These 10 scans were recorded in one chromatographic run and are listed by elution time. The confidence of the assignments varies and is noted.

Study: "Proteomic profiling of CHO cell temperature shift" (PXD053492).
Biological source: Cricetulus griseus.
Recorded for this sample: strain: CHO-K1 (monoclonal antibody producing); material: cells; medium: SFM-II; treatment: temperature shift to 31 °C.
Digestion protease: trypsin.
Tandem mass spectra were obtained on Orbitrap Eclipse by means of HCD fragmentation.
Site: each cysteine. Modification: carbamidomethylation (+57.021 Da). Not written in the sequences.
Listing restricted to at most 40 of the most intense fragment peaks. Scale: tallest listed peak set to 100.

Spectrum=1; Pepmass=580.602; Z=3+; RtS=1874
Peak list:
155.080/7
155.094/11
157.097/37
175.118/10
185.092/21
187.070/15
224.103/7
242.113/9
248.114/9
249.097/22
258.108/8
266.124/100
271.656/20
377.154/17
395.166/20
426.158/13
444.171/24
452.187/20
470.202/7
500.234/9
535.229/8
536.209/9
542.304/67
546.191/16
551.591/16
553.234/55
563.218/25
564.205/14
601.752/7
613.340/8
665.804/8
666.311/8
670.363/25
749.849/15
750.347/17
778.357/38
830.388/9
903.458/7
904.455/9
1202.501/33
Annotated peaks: y1 +R 175.118, y5 542.304, y5^2 271.656, y6 +A 613.340, y7 +G 670.363, y8 +C 830.388, y10^2 +DC 553.234, y11 +P 1202.501, y11^2 601.752, y12^2 +K 665.804, y14^2 +PA 749.849, y14^3 500.234, y15^2 +G 778.357, y16^3 +P 551.591, b2 +SP 185.092, b3 +G 242.113, b3-H2O 224.103, a2 157.097, PG internal 155.080, y12^2 isotope 666.311, y14^2 isotope 750.347
Putative IDs:
1. SPGPAKPDCCGAPNGVR 0.99
Explained intensity: 54%
Bond coverage: 11 of 16

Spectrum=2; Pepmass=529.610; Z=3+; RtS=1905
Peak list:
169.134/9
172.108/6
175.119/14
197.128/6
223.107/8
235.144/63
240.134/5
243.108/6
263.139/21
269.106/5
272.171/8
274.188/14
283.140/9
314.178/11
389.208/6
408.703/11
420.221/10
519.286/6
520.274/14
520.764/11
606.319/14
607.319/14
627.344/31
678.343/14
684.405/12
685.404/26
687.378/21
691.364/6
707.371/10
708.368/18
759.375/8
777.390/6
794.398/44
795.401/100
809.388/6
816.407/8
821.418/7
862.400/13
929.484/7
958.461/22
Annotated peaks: y6 627.344, y6^2 314.178, b6 678.343, y8-NH3 795.401, b10-H2O^2 520.274, b10-NH3^2 520.764, PGQ internal 283.140
Putative IDs:
1. TGKEYVPGQPPASQK 0.60
2. other 0.40
Another precursor seems to contribute: VYSTSVTGSR (2+, m/z 528.77): y1 175.119, b2 263.139, y4 420.221, y5 519.286, y6 606.319, y7 707.371, y8 794.398

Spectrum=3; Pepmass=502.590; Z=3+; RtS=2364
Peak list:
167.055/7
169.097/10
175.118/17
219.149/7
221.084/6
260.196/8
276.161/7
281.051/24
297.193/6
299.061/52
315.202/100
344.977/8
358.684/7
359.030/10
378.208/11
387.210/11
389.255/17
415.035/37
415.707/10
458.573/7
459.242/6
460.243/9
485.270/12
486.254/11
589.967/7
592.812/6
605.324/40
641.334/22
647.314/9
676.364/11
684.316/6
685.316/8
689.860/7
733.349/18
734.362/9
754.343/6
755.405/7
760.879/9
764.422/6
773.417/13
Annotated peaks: y1 +R 175.118, y2 +T 276.161, y3 +L 389.255, y5 +TD 605.324, y6 +A 676.364, y7 +P 773.417, y7^2 387.210, b7 733.349, b8^2 +P 415.707, y7-H2O 755.405, y7-H2O^2 378.208
Putative IDs:
1. GGPYKTEPATDLTR 0.90
Explained intensity: 28%
Bond coverage: 6 of 13

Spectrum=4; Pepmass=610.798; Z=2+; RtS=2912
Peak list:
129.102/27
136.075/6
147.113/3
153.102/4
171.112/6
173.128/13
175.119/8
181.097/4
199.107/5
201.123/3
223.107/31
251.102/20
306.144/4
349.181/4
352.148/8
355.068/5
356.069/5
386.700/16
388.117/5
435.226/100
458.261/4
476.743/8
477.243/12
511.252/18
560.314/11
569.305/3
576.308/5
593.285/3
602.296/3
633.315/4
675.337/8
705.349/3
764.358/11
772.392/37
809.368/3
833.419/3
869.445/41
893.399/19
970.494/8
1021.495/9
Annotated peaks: y1 +R 175.119, y5 560.314, y6 +D 675.337, y7 +P 772.392, y7^2 386.700, y8 +P 869.445, y8^2 435.226, y9 +T 970.494, b2 +SY 251.102, b3 +T 352.148, y9-H2O^2 476.743, a2 223.107, GL internal 171.112, TP-H2O internal 181.097, TP internal 199.107, PDGLQ internal 511.252, Imm-Y 136.075
Putative IDs:
1. SYTPPDGLQSR 0.99
Explained intensity: 68%
Bond coverage: 6 of 10
Another precursor seems to contribute: SLKEMEESIR (2+, m/z 611.31): b2 201.123, b4 458.261, y5 633.315, y6 764.358, y7 893.399, y8 1021.495

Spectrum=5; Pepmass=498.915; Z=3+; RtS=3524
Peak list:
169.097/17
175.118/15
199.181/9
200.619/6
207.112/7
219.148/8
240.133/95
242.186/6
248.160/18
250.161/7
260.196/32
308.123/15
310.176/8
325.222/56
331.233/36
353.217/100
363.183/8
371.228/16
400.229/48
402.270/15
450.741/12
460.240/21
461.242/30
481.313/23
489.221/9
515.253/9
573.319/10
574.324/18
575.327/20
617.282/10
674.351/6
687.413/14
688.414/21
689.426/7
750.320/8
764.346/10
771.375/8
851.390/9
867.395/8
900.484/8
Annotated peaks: y1 +R 175.118, y3 +PQ 400.229, y3^2 200.619, y4 +D 515.253, b7 867.395, y6-NH3^2 363.183
Putative IDs:
1. FPEHELNIDPQR 0.90
Explained intensity: 12%
Bond coverage: 4 of 11

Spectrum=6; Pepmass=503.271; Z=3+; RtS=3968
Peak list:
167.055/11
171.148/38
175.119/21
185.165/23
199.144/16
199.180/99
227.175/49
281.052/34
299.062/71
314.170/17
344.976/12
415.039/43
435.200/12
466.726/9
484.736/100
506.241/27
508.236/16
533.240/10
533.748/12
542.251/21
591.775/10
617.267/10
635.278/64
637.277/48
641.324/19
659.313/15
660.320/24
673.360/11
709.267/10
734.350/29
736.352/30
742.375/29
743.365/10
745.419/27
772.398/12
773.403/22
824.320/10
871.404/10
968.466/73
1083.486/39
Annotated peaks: y5 641.324, y6 +T 742.375, y7 +E 871.404, y8 +P 968.466, y8^2 484.736, y9 +D 1083.486, y9^2 542.251, b2 +LL 227.175, y9-H2O^2 533.240, a2 199.180, VV-CO internal 171.148, VV internal 199.144, VVD internal 314.170
Putative IDs:
1. LLVVDPETDEHLK 0.99
Explained intensity: 45%
Bond coverage: 6 of 12
Another precursor seems to contribute: VKEGMNIVEAMER (3+, m/z 502.58): y1 175.119, y3 435.200, y4 506.241, y5 635.278, b6 659.313, y6 734.350, b7 772.398

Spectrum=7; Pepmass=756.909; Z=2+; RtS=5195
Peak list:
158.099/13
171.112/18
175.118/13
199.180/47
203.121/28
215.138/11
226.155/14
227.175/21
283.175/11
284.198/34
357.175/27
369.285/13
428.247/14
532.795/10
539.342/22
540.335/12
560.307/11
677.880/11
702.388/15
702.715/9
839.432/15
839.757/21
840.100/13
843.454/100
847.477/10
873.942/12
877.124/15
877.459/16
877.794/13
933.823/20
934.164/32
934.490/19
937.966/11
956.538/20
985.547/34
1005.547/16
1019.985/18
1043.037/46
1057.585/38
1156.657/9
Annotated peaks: y5 560.307, y8 +PSV 843.454, y9 +L 956.538, y10 +T 1057.585, y11 +V 1156.657, b2 +LG 171.112, b4 +AD 357.175
Putative IDs:
1. LGADVTLPSVQGDLK 0.90
Explained intensity: 27%
Bond coverage: 6 of 14

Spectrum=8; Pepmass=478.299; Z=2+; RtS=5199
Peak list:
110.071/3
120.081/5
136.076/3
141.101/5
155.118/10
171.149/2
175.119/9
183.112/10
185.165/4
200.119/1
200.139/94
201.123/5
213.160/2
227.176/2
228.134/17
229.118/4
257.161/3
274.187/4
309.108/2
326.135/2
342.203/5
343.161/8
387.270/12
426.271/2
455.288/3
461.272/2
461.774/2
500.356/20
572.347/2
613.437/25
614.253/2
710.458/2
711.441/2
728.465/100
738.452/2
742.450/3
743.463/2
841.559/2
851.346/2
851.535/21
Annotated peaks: y1 +R 175.119, y2 +V 274.187, y3 +I 387.270, y4 +L 500.356, y5 +I 613.437, y6 +D 728.465, y7 +I 841.559, b2 +NI 228.134, b3 +D 343.161, y2-NH3 257.161, y6-H2O 710.458, y6-NH3 711.441, b3-NH3 326.135, a2 200.139, IV-CO internal 185.165, ID-CO internal 201.123, IV internal 213.160, IL internal 227.176, ID internal 229.118, IDI internal 342.203, IDIL internal 455.288
Putative IDs:
1. NIDILIVR 0.99
Explained intensity: 80%
Bond coverage: 7 of 7

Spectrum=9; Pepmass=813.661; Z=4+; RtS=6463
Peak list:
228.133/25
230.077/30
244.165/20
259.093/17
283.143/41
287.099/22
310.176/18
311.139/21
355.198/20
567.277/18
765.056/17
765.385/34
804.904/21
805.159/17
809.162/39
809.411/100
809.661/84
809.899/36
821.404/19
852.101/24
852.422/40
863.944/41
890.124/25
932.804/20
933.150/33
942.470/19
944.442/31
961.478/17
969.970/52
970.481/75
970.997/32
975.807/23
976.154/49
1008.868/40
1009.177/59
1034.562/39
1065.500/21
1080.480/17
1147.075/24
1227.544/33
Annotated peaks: y10 1034.562, y16^2 863.944, y18^2 +PD 969.970, y21^2 +PEK 1147.075, y21^3 765.056, y23^3 +FN 852.101, y25^3 +EI 932.804, y26^3 +E 975.807, b2 +QV 228.133, y18-NH3^2 961.478, b3-NH3 310.176, b5-H2O 567.277, b8-NH3 942.470, precursor-H2O^4 809.162, precursor-NH3^4 809.411, PEK internal 355.198, y21^3 isotope 765.385, precursor-NH3^4 isotope 809.661
Putative IDs:
1. QVVEEIFNPEKPDPTDIEHTSSGLTDLLK 0.90
Explained intensity: 47%
Bond coverage: 8 of 28

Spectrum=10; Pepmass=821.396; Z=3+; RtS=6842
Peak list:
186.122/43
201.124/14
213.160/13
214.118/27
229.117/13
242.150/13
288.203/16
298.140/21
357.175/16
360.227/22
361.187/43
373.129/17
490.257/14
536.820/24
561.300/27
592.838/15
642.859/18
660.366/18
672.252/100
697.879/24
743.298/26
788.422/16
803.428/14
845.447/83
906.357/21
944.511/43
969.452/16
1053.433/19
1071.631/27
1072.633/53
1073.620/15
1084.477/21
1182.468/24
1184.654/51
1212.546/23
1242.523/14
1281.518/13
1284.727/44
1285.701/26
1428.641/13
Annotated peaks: y2 +LR 288.203, y4 +DS 490.257, y5 +A 561.300, y6 +V 660.366, y7 +Q 788.422, y8 +G 845.447, y9 +V 944.511, b13 1242.523, GVG internal 214.118
Putative IDs:
1. QSPEDGVGNAASEYLVGQVADSLR 0.90
Explained intensity: 24%
Bond coverage: 8 of 23